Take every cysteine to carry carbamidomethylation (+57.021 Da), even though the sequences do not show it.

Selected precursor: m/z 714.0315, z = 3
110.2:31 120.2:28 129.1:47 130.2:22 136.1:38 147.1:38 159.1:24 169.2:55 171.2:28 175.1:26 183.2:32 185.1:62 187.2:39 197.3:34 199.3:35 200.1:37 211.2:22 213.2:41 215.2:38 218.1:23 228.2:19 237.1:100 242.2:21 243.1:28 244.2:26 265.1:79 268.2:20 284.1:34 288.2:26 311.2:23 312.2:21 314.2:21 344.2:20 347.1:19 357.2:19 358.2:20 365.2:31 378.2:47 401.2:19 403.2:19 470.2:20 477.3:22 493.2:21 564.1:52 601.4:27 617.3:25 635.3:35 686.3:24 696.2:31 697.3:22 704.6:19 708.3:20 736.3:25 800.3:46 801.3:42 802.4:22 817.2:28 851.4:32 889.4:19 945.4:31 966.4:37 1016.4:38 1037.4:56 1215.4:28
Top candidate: TYLVTLESPVADDTAAQFAK (firm, 99%)
Molecular formula: C96H150N22O33 | Calculated mass: 2139.0736 Da | Error: -0.4 ppm | Matched intensity: 43% | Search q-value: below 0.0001
Fragment matches: 147.1 -> y1 +K, 218.1 -> y2 +A, 365.2 -> y3 +F, 183.2 -> y3^2+, 493.2 -> y4 +Q, 564.1 -> y5 +A, 635.3 -> y6 +A, 736.3 -> y7 +T, 851.4 -> y8 +D, 966.4 -> y9 +D, 1037.4 -> y10 +A, 265.1 -> b2 +TY, 378.2 -> b3 +L, 477.3 -> b4 +V, 129.1 -> y1-H2O, 200.1 -> y2-H2O, 347.1 -> y3-H2O, 889.4 -> b8-H2O, 237.1 -> a2, 617.3 -> y12^2+ or y6-H2O, 708.3 -> precursor-H2O^3+, 120.2 -> immonium F, 136.1 -> immonium Y

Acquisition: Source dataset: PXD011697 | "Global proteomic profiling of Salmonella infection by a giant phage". This sample is of Salmonella phage SPN3US origin. The sample was digested using trypsin. Instrument used: Orbitrap Fusion Lumos. Expect fragment mass errors of up to 0.5 m/z.